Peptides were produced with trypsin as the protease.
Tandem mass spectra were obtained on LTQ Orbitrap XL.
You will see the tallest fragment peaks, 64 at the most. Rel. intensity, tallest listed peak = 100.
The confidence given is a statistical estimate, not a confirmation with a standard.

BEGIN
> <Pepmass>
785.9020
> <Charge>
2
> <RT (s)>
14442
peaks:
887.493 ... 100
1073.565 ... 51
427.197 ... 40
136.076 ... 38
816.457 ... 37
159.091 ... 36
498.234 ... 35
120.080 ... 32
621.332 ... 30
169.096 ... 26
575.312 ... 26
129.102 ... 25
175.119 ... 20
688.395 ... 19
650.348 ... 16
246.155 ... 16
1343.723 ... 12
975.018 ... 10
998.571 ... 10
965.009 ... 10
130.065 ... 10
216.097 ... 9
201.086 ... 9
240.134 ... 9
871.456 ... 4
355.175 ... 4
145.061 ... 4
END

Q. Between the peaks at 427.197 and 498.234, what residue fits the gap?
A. The interval measures 71.037 and matches alanine (A), residue mass 71.037.

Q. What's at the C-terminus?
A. Arginine (R)

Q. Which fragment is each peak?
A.
mz,ion
175.119,y1
246.155,y2
575.312,y5
688.395,y6
816.457,y7
887.493,y8
1073.565,y9
621.332,y11(2+)
427.197,b4
498.234,b5
169.096,internal PA
201.086,internal EA
355.175,internal PAW
120.080,immonium F
159.091,immonium W

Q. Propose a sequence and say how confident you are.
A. [Gln->pyro-Glu]-QAFPAWAQLSLEAR
Chance of being right: 0.99
Next best: n/a

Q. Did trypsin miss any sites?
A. There are none.

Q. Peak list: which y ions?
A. y1, y2, y5, y6, y7, y8, y9 and y11.

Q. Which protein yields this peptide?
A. N-succinylglutamate 5-semialdehyde dehydrogenase (astD, Q88EI4), residues 49 to 62.

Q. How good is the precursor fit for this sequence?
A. The deviation from the calculated m/z of 785.9043 is -2.9 ppm.